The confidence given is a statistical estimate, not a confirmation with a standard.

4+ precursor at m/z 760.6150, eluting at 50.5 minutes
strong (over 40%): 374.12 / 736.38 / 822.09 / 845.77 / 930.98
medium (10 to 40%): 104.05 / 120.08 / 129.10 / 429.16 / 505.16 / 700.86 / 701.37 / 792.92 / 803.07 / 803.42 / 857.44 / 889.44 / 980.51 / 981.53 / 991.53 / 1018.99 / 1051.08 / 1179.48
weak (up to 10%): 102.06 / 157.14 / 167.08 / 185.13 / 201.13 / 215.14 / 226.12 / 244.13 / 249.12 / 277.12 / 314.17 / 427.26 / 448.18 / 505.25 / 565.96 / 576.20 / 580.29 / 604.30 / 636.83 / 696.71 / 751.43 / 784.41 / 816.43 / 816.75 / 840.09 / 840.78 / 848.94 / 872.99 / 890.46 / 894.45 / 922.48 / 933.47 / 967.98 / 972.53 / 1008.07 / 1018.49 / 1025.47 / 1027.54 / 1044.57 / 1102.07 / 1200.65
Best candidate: [-17.0265]-QMMMAGGFDKVFEIAQIFRAEEHNTR, probability 99%
Modifications: cyclisation to pyroglutamate on the N-terminus; Elemental formula: C133H203N37O39S3; Calculated monoisotopic mass: 3038.4201 Da; Precursor error: +3.5 ppm; Cleavages seen: 14 of 25; Source protein: Aspartate--tRNA(Asp/Asn) ligase (aspS, Q6LWU0); Protein positions: 202-227; Protein's organism: Methanococcus maripaludis; Precursor neutral mass: 3038.431 Da
Identified fragments: E immonium 102.06; M immonium 104.05; F immonium 120.08; internal-IA-CO 157.14; internal-IA 185.13; internal-FE-CO 249.12; internal-FE 277.12; internal-EIA 314.17; b3 374.12; b4 505.16; b5 576.20; y9^2+ 580.29; y10^2+ 636.83; y17^3+ 696.71; y11^2+ 700.86; y12^2+ 736.38; y13-NH3^2+ 784.41; y13^2+ 792.92; y20^3+ 803.07; y21^3+ 822.09; y22^3+ 845.77; y14-NH3^2+ 848.94; y14^2+ 857.44; y23^3+ 889.44; y15^2+ 930.98; y16^2+ 980.51; y17^2+ 1044.57; y18^2+ 1102.07; b11 1179.48

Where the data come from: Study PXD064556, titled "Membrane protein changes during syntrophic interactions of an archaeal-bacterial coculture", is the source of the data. The study's record names Nitratidesulfovibrio vulgaris str. Hildenborough and Methanococcus maripaludis S2. Sample conditions: treatment: monoculture; material: whole cells; medium: CCMA medium, anaerobic, 37 °C; time: stationary phase. Protein cleavage by trypsin. The fragmentation method was HCD, and the measurements were made on Orbitrap Exploris 480.